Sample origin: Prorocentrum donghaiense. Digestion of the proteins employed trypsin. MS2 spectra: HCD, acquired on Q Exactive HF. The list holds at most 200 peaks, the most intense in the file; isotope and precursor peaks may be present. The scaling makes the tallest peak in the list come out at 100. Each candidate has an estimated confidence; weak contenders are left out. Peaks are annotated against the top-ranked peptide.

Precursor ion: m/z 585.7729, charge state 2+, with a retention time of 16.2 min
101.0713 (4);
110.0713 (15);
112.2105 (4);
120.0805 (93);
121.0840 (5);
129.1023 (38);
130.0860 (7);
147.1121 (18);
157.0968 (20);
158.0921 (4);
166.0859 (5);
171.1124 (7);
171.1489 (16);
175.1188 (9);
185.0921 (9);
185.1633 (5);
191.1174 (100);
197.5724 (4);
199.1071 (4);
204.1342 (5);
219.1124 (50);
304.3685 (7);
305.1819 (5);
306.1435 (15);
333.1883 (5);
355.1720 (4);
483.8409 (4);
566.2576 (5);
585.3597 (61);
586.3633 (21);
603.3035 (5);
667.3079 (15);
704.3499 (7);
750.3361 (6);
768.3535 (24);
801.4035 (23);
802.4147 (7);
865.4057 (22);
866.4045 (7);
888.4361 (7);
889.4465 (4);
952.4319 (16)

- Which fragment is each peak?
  [(191.1174, "a2"), (120.0805, "immonium F"), (219.1124, "b2"), (129.1023, "y1-H2O"), (768.3535, "y7"), (801.4035, "y8-CH4SO"), (865.4057, "y8"), (157.0968, "int. SP-CO"), (147.1121, "y1"), (952.4319, "y9"), (667.3079, "y6"), (306.1435, "b3"), (185.0921, "int. SP"), (130.0860, "y1-NH3"), (866.4045, "y8 13C"), (888.4361, "y9-CH4SO"), (171.1124, "int. PT-CO"), (750.3361, "y7-H2O"), (566.2576, "y5"), (204.1342, "y2"), (603.3035, "y6-CH4SO"), (121.0840, "immonium F 13C"), (305.1819, "y3"), (199.1071, "int. PT"), (889.4465, "y9-CH4SO 13C")]

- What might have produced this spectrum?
  AFSPTTM[Oxidation]NTGK [0.90]

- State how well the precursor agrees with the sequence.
  The calculated value is m/z 585.7766, and the resulting error is -6.3 ppm.

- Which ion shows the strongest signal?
  The m/z 191.1174 peak is a2, meaning the first 2 residues (AF), charge 1+, minus CO.